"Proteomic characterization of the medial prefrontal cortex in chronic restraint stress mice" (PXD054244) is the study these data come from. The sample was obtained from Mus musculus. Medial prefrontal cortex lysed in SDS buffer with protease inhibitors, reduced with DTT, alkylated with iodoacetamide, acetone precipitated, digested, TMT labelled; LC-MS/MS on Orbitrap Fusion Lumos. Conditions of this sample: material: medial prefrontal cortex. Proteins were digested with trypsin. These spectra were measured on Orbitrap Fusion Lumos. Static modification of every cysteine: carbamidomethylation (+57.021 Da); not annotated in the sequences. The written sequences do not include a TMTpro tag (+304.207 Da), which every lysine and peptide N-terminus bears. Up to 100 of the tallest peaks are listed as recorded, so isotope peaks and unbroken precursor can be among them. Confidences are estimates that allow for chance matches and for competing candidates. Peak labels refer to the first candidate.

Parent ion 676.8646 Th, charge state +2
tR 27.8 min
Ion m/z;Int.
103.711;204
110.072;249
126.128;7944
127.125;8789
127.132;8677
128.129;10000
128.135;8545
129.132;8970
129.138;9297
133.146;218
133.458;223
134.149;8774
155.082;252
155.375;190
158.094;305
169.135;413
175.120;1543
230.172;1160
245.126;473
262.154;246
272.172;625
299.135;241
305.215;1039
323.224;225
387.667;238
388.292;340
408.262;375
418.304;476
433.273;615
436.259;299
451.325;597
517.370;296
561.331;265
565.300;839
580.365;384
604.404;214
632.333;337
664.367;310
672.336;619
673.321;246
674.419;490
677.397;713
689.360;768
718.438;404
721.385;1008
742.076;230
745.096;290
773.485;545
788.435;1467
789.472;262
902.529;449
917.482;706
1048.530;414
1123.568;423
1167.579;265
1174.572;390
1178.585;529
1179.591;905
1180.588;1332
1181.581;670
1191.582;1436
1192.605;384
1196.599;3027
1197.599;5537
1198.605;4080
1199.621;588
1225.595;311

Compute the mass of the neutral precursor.
1351.715 Da, i.e. (m/z − 1.00728) × 2.

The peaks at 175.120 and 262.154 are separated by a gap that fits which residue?
Observed difference: 87.034. Matching residue: serine (S). Residue mass: 87.032.

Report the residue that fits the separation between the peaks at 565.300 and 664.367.
The spacing comes out at 99.067. That corresponds to valine (V), residue mass 99.068.

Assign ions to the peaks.
175.120: y1 | 262.154: y2 | 632.333: y6 | 689.360: y7 | 788.435: y8 | 917.482: y9 | 436.259: b1 | 565.300: b2 | 664.367: b3 | 721.385: b4 | 1178.585: b9 | 158.094: y1-NH3 | 245.126: y2-NH3 | 672.336: y7-NH3 | 408.262: a1 | 305.215: intact tag | 126.128: reporter | 127.125: reporter | 127.132: reporter | 128.129: reporter | 128.135: reporter | 129.132: reporter | 129.138: reporter | 133.146: reporter | 134.149: reporter

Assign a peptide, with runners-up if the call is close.
MEVGPVSSSR [99%]